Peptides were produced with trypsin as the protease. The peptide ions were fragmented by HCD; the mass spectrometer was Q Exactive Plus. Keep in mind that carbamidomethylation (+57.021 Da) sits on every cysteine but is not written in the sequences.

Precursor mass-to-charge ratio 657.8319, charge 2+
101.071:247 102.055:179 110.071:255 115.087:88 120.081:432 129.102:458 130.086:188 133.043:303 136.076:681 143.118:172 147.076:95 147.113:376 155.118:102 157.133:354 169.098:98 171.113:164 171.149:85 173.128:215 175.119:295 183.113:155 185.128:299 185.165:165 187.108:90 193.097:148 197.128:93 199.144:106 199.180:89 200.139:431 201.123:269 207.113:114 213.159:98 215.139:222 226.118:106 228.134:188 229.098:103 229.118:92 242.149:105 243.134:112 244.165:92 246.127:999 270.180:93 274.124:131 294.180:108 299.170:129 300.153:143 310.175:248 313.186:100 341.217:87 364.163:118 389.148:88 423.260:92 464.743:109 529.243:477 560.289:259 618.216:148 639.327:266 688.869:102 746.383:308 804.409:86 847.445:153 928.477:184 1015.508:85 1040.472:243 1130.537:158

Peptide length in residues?
12 residues long.

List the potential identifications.
LADSPSYSALYK
Match probability: 99%

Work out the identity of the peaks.
147.113,y1
310.175,y2
423.260,y3
928.477,y8
464.743,y8^2
1015.508,y9
1130.537,y10
185.128,b2
300.153,b3
129.102,y1-18
130.086,y1-17
157.133,a2
136.076,imm(Y)

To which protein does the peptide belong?
Uncharacterized protein (GL50803_00103878, A8BC97, Giardia intestinalis), residues 1435 to 1446.